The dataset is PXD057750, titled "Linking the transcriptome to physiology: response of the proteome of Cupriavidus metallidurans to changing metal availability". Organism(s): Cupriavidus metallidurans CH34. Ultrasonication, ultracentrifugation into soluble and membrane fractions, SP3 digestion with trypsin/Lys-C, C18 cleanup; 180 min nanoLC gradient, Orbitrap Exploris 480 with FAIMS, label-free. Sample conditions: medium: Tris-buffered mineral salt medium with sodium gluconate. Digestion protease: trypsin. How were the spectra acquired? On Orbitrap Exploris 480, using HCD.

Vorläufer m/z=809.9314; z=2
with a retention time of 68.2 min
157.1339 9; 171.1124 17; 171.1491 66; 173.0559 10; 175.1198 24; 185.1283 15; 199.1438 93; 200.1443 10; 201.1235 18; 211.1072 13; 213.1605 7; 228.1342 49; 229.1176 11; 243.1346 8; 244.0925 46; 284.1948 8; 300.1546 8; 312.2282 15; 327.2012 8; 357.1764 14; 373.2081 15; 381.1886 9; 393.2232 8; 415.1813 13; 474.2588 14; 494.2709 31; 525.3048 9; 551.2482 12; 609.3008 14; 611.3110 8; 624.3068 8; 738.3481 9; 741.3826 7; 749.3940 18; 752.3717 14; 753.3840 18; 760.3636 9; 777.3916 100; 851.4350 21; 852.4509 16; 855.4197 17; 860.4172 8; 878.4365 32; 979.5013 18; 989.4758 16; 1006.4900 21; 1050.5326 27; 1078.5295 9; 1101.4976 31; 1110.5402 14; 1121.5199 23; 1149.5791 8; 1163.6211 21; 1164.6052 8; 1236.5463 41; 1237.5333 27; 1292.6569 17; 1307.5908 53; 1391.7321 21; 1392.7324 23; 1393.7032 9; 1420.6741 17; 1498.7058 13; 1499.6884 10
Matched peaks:
mz,ion
175.1198,y1
211.1072,b2-NH3
228.1342,b2
327.2012,b3
624.3068,y5
752.3717,y6
851.4350,y7
979.5013,y8
1050.5326,y9
1163.6211,y10
1292.6569,y11
1391.7321,y12
1392.7324,y12 13C
First choice: VQVELAQVQYQASR (confidence 99%)
Mods: none
Theoretical neutral mass: 1617.8475 Da
Backbone bonds with an ion: 9 of 13
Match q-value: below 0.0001
Protein's organism: Cupriavidus metallidurans
Stretches of unproven order: V1-Q2, Y10-S13
Likely co-fragmented peptide: VVIADDQTPADTAFR/2 at m/z 809.91, with b2 199.1438, b3 312.2282, y3 393.2232, y4 494.2709, y5 609.3008, b7 741.3826, y7 777.3916, y8 878.4365, y9 1006.4900, y10 1121.5199, y11 1236.5463, y12 1307.5908, y13 1420.6741